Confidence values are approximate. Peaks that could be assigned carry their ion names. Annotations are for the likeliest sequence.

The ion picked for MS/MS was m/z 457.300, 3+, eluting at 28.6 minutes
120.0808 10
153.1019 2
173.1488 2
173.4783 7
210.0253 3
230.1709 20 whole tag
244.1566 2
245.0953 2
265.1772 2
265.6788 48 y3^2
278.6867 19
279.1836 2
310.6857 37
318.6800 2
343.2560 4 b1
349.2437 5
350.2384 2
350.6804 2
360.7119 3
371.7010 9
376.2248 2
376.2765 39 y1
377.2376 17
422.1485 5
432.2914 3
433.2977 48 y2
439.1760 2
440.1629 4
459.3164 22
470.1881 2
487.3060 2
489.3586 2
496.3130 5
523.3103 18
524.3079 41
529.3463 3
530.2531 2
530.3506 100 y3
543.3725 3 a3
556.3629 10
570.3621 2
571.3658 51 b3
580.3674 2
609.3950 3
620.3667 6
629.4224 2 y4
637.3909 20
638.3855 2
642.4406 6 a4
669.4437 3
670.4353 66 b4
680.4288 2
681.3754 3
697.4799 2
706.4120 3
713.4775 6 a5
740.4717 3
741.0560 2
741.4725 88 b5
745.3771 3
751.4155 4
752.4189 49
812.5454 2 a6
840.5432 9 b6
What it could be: {"[+229.1629]-LDLVAVPGK[+229.1629]": "99%"}
Monoisotopic mass: 1368.8746 Da
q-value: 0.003
Precursor neutral mass: 1368.878 Da
Residues the ladder does not order: D2-L3

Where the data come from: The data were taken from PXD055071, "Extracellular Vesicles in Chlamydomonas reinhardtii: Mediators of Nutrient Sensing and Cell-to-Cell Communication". Organism: Chlamydomonas reinhardtii. Cells grown in TAP or nitrogen-free TAP under continuous light at 25 °C; extracellular vesicles isolated from culture medium and proteins analysed by LC-MS/MS on an Orbitrap Fusion. Recorded for this sample: material: extracellular vesicles from culture medium. Proteolysis: trypsin. The peptide ions were fragmented by HCD; the mass spectrometer was Orbitrap Fusion.